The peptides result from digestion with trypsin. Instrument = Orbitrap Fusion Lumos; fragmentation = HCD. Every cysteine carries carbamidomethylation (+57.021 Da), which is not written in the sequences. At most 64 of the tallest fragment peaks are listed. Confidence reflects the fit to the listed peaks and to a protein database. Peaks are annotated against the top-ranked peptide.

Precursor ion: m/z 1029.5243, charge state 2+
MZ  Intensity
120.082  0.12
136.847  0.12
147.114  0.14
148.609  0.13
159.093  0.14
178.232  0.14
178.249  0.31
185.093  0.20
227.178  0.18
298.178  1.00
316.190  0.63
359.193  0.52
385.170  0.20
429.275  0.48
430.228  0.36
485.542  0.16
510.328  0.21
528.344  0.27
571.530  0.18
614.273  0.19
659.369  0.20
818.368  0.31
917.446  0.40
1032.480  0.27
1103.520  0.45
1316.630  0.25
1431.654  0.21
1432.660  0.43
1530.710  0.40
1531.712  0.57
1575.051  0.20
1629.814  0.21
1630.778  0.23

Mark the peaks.
147.11 y(1)
185.09 b(2)-H2O
227.18 internal-LL
298.18 b(3)-H2O
316.19 b(3)
359.19 y(3)
429.28 b(4)
430.23 y(4)
510.33 b(5)-H2O
528.34 b(5)
818.37 y(7)
917.45 y(8)
1032.48 y(9)
1103.52 y(10)
1316.63 y(12)
1431.65 y(13)
1530.71 y(14)
1531.71 y(14) M+1
1629.81 y(15)

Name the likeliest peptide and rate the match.
#1 TTLLVVDNVADVMQEAPDK | 0.99

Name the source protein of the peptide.
Uncharacterized protein ZK1073.1 (ZK1073.1, O02485), residues 252 to 270.

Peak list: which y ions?
y1, y3, y4, y7, y8, y9, y10, y12, y13, y14 and y15.